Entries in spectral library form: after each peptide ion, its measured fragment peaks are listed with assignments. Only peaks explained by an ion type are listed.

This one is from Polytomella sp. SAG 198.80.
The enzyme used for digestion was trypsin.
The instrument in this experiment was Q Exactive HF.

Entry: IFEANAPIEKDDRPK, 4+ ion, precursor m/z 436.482
> 120.081 (144) (F immonium)
> 129.102 (161) (y(1)-H2O)
> 147.113 (49) (y(1))
> 183.149 (106) (int. PI-CO)
> 211.144 (50) (int. PI)
> 233.165 (73) (a(2))
> 249.123 (72) (int. FE-CO)
> 261.159 (63) (b(2))
> 277.119 (55) (int. FE)
> 379.709 (61) (y(6)(2+))
> 400.267 (57) (y(3))
> 500.775 (149) (y(8)(2+))
> 515.296 (236) (y(4))
> 549.300 (615) (y(9)(2+))
> 584.818 (133) (y(10)(2+))
> 630.321 (438) (y(5))
> 677.361 (102) (y(12)(2+))
> 741.366 (61) (b(13)-H2O(2+))
> 758.412 (435) (y(6))
> 870.435 (126) (y(7)-NH3)
> 887.457 (999) (y(7))
> 1097.595 (614) (y(9))
Match confidence: 99%

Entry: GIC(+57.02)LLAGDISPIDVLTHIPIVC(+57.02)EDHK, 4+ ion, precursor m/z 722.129
> 284.170 (33) (y(2))
> 331.144 (63) (b(3))
> 444.225 (33) (b(4))
> 557.305 (28) (b(5))
> 639.367 (27) (int. PIDVLT)
> 688.275 (35) (y(5))
> 787.338 (75) (y(6))
> 800.381 (28) (b(8))
> 838.418 (68) (y(14)(2+))
> 943.491 (322) (y(16)(2+))
> 979.456 (137) (y(8)-H2O)
> 987.003 (207) (y(17)(2+))
> 997.475 (999) (y(8))
> 1110.551 (195) (y(9))
> 1247.618 (199) (y(10))
> 1348.660 (254) (y(11))
Match confidence: 99%

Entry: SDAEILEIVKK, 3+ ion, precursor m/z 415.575
> 129.102 (150) (y(1)-H2O)
> 147.113 (50) (y(1))
> 173.092 (72) (int. AE-CO)
> 175.071 (89) (a(2))
> 185.165 (140) (int. IV-CO)
> 201.087 (142) (int. AE)
> 203.066 (122) (b(2))
> 213.160 (55) (int. IV)
> 215.139 (80) (int. EI-CO)
> 228.170 (66) (int. VK)
> 243.133 (151) (int. EI)
> 257.197 (43) (y(2)-H2O)
> 274.102 (73) (b(3))
> 275.208 (216) (y(2))
> 314.172 (48) (int. AEI)
> 316.114 (99) (int. DAE)
> 356.218 (222) (int. EIL)
> 374.280 (192) (y(3))
> 375.152 (41) (a(4))
> 385.137 (39) (b(4)-H2O)
> 403.145 (194) (b(4))
> 421.791 (34) (y(7)(2+))
> 455.286 (68) (int. LEIV)
> 469.299 (65) (int. ILEI)
> 477.309 (50) (y(8)-H2O(2+))
> 487.358 (282) (y(4))
> 516.226 (42) (b(5))
> 598.388 (108) (y(5)-H2O)
> 616.401 (612) (y(5))
> 729.486 (999) (y(6))
> 842.567 (529) (y(7))
Match confidence: 99%